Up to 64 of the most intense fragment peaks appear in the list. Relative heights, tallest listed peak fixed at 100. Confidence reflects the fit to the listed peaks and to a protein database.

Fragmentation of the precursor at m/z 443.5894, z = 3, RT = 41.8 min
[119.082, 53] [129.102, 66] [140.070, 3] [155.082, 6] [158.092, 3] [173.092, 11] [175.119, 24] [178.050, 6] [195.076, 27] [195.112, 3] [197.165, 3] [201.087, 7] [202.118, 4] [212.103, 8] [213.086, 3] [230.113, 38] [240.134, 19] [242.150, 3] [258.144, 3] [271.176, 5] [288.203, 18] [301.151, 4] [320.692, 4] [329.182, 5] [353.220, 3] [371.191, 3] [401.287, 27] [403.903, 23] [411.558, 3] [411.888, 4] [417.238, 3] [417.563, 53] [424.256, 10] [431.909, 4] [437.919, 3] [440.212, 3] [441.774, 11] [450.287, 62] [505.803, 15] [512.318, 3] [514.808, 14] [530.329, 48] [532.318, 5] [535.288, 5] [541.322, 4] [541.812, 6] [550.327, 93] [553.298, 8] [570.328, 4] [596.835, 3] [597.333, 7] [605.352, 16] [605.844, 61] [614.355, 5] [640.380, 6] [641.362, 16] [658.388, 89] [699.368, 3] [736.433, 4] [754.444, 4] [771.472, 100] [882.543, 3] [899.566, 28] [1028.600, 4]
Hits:
#1 TQAEKLQELLR (confidence 99%)
Precursor mass error: +0.3 ppm | Explained intensity: 71% | Precursor neutral mass: 1327.746 Da | Order not fixed by the main ion series: none
Annotation: 175.119 (y1), 288.203 (y2), 401.287 (y3), 530.329 (y4), 658.388 (y5), 771.472 (y6), 899.566 (y7), 450.287 (y7++), 1028.600 (y8), 514.808 (y8++), 550.327 (y9++), 614.355 (y10++), 230.113 (b2), 301.151 (b3), 158.092 (y1-NH3), 271.176 (y2-NH3), 512.318 (y4-H2O), 640.380 (y5-H2O), 641.362 (y5-NH3), 320.692 (y5-H2O++), 754.444 (y6-NH3), 882.543 (y7-NH3), 441.774 (y7-NH3++), 505.803 (y8-H2O++), 541.322 (y9-H2O++), 541.812 (y9-NH3++), 605.352 (y10-H2O++), 605.844 (y10-NH3++), 212.103 (b2-H2O), 213.086 (b2-NH3), 202.118 (a2), 173.092 (int(AE-CO)), 201.087 (int(AE)), 240.134 (int(EK-H2O)), 242.150 (int(LQ)), 258.144 (int(EK)), 329.182 (int(AEK)), 371.191 (int(LQE))

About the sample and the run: Organism of origin: Homo sapiens. Protease used: trypsin. Precursors were fragmented using HCD.